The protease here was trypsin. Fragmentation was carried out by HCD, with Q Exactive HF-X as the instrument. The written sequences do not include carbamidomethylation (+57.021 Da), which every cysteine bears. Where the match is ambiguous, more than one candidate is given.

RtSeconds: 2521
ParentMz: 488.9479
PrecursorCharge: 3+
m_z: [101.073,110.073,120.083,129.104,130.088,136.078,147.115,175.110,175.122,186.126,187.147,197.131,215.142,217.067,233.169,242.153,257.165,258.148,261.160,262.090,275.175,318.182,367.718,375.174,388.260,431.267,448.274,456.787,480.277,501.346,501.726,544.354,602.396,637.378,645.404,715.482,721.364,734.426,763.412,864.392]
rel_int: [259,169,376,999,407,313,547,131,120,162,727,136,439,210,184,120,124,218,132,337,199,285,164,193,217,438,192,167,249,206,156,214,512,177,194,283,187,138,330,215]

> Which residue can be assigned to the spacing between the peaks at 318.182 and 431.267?
The gap comes to 113.085. The residue that fits is leucine or isoleucine (L/I), residue mass 113.084.

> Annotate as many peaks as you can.
m/z 147.115: y1 +K
m/z 261.160: y2 +N
m/z 318.182: y3 +G
m/z 431.267: y4 +L
m/z 544.354: y5 +L
m/z 645.404: y6 +T
m/z 721.364: b7
m/z 129.104: y1-H2O
m/z 130.088: y1-NH3
m/z 175.110: a2
m/z 120.083: immonium F

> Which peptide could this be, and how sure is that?
TTFKGGEVTLLGNK
How sure: 0.99
Not ruled out: n/a

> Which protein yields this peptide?
Thiol peroxidase (tpx, A0A291KH58, Brochothrix thermosphacta), residues 5 to 18.

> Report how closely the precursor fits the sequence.
Since the calculated m/z is 488.9401, the error works out to +16.0 ppm.